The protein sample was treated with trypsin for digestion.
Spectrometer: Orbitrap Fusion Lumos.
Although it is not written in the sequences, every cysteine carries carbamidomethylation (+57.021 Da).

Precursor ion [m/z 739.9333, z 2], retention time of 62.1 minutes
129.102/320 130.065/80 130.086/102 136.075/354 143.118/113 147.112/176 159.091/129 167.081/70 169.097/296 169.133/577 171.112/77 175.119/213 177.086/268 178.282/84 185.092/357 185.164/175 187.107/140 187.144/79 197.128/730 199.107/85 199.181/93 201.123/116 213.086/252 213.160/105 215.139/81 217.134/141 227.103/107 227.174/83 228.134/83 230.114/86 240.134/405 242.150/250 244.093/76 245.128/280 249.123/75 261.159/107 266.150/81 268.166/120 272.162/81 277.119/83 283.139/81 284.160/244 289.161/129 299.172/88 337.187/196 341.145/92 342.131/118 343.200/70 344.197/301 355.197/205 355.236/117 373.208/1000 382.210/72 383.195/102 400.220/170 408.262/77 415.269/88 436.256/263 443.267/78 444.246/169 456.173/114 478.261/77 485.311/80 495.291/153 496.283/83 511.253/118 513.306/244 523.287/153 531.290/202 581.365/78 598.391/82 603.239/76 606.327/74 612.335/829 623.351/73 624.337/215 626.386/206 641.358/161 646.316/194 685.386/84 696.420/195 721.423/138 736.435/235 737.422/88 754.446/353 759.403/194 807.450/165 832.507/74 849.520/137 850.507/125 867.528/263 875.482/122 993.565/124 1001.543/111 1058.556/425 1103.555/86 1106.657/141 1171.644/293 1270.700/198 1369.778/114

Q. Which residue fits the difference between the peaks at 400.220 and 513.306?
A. Measured gap 113.086 versus residue mass 113.084: a match to leucine or isoleucine (L/I).

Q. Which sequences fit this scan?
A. LQTGLQLIPAAPVSA [0.99]

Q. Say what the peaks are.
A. y2+ 177.09; int. PAA 240.13; b2+ 242.15; int. PVS-H2O 266.15; int. APV 268.17; int. TGL 272.16; int. PVS 284.16; int. GLQ 299.17; int. PAAP 337.19; b3+ 343.20; y4-H2O+ 355.20; int. LQL 355.24; y4+ 373.21; b4-H2O+ 382.21; b4-NH3+ 383.20; b4+ 400.22; int. PAAPV 436.26; y5+ 444.25; a5+ 485.31; b5-H2O+ 495.29; b5+ 513.31; int. PAAPVS 523.29; y7+ 612.34; b6-H2O+ 623.35; b6-NH3+ 624.34; b6+ 641.36; b7-H2O+ 736.44; b7-NH3+ 737.42; b7+ 754.45; b8-H2O+ 849.52; b8-NH3+ 850.51; b8+ 867.53; b11+ 1106.66

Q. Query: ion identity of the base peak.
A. You are looking at y4+ at m/z 373.208, which corresponds to the last 4 residues (PVSA), charge 1+.

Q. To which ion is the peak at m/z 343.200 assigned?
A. The peak at m/z 343.200 is assigned to b3+, which represents the first 3 residues (LQT), charge 1+.

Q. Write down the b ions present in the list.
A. b2, b3, b4, b5, b6, b7, b8 and b11.

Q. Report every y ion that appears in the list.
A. y2, y4, y5 and y7.